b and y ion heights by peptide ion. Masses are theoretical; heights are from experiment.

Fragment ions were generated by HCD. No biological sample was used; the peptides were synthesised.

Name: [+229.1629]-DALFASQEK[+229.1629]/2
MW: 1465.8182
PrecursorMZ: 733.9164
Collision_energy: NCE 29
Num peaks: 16
345.197 603 b1+
376.276 708 y1+
416.234 541 b2+
505.318 291 y2+
529.318 999 b3+
633.377 250 y3+
676.387 812 b4+
720.409 791 y4+
747.424 645 b5+
791.446 853 y5+
834.456 250 b6+
938.514 999 y6+
962.514 187 b7+
1051.599 375 y7+
1091.557 416 b8+
1122.636 500 y8+

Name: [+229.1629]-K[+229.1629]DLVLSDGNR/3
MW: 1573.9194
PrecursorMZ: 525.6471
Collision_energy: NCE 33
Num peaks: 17
175.119 160 y1+
294.218 50 b1++
346.183 669 y3+
351.731 959 b2++
408.273 250 b3++
457.807 370 b4++
461.210 20 y4+
514.349 240 b5++
548.242 110 y5+
557.865 80 b6++
615.379 999 b7++
643.890 110 b8++
661.326 150 y6+
700.911 200 b9++
760.395 80 y7+
873.479 180 y8+
988.506 20 y9+

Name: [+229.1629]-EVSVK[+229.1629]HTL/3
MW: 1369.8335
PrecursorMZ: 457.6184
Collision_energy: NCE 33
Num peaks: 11
132.102 210 y1+
233.150 240 y2+
364.237 30 y4++
370.208 110 y3+
457.287 120 y6++
458.281 290 b2+
501.323 999 b5++
545.313 50 b3+
569.853 589 b6++
620.377 40 b7++
644.382 30 b4+

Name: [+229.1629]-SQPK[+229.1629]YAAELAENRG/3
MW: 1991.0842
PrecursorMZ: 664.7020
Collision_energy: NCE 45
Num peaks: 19
232.140 150 y2+
317.202 959 b1+
346.183 999 y3+
445.261 889 b2+
450.289 370 b4++
475.226 80 y4+
531.821 380 b5++
542.314 140 b3+
546.263 190 y5+
567.340 470 b6++
602.858 380 b7++
659.347 450 y6+
667.379 569 b8++
723.922 110 b9++
774.423 170 y12++
788.390 150 y7+
859.427 140 y8+
930.464 250 y9+
1093.527 210 y10+

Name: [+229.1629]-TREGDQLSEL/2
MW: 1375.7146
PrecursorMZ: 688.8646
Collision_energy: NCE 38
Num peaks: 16
132.102 50 y1+
261.145 20 y2+
331.218 30 b1+
348.177 20 y3+
394.709 999 b5++
458.738 350 b6++
487.319 20 b2+
515.280 200 b7++
558.796 230 b8++
616.362 10 b3+
623.317 280 b9++
788.410 170 b5+
916.469 80 b6+
1029.553 30 b7+
1116.585 20 b8+
1245.627 10 b9+